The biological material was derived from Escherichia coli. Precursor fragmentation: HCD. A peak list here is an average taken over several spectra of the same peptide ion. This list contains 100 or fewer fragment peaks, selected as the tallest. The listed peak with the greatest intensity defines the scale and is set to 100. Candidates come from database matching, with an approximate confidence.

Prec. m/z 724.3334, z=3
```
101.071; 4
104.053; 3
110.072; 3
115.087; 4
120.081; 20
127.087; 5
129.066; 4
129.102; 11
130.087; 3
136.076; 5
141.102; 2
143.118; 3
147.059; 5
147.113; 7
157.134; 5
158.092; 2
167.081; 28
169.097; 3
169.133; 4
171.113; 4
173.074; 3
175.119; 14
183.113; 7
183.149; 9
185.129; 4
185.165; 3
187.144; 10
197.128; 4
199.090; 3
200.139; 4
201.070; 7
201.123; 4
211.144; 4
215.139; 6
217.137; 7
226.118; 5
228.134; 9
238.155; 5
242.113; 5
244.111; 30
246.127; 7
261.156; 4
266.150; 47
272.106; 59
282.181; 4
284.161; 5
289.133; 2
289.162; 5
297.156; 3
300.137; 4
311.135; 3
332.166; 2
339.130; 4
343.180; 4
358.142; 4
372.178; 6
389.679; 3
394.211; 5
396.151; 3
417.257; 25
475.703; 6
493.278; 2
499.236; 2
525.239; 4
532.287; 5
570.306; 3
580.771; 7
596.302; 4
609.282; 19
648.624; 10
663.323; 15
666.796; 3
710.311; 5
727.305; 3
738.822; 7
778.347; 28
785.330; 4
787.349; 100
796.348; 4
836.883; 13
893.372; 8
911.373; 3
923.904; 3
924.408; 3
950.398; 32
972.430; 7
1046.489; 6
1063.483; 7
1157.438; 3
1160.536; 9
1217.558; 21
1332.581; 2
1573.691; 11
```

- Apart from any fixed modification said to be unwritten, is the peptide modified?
  Modified: yes (propionamide on C5).

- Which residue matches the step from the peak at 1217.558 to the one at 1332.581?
  That is a gap of 115.023, so it matches aspartate (D) (residue mass 115.027).

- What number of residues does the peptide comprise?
  Its length is 21 residues.

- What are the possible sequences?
  AGVPC(pam)VPGSDGPLGDDMDKNR, 0.99

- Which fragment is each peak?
  - a2, 101.071
- Imm-M, 104.053
- b2, 129.066
- int LG-CO, 143.118
- y1-NH3, 158.092
- int VP-CO, 169.133
- int LG, 171.113
- y1, 175.119
- int PL-CO, 183.149
- int VP, 197.128
- a3, 200.139
- int PL, 211.144
- b3, 228.134
- int PGS, 242.113
- int PC(pam)-CO, 244.111
- int PC(pam), 272.106
- y2, 289.162
- y5^2+, 332.166
- y6^2+, 389.679
- y3, 417.257
- y8^2+, 475.703
- b5, 499.236
- y4, 532.287
- y10^2+, 580.771
- y11^2+, 609.282
- y18^3+, 648.624
- y5, 663.323
- y12^2+, 666.796
- y13^2+, 710.311
- y14^2+, 738.822
- y6, 778.347
- y15^2+, 787.349
- y16^2+, 836.883
- y7, 893.372
- y17^2+, 923.904
- y17^2+ iso1, 924.408
- y8, 950.398
- y18^2+, 972.430
- y9, 1063.483
- y10, 1160.536
- y11, 1217.558
- y12, 1332.581
- y15, 1573.691